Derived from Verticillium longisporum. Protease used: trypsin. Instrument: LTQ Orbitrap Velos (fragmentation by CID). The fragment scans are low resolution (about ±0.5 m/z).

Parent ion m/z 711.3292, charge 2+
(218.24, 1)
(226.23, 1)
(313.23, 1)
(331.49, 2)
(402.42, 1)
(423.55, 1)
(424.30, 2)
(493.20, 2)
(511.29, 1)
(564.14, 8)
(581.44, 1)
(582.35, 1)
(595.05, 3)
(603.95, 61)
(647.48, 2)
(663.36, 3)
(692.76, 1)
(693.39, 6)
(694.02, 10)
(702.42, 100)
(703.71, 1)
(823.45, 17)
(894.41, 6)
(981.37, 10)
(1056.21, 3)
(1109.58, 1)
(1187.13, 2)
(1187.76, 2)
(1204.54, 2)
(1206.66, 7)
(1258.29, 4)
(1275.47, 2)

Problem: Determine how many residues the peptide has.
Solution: The peptide is 13 residues long.

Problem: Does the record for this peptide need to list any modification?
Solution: Yes. On the peptide: carbamidomethylation on C7 and carbamidomethylation on C8.

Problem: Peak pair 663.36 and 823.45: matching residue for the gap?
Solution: The distance between the peaks is 160.09, which fits the residue mass of cysteine (C) with carbamidomethylation, 160.03.

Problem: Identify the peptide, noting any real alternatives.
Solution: QSPQSAC(+57.02)C(+57.02)TALAK [99%]

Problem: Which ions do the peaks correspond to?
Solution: p-H2O^2+ at 702.42, y11^2+ at 603.95, y7 at 823.45, y9 at 981.37, y11 at 1206.66, y8 at 894.41, y11-H2O^2+ at 595.05, y6 at 663.36, b11 at 1204.54, y2 at 218.24

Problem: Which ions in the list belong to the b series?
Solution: b11.

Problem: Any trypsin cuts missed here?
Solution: None were missed.

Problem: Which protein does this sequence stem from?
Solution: FAD-binding PCMH-type domain-containing protein (BN1723_017556, A0A0G4L740), residues 107 to 119 (other genes whose proteins hold it: 1).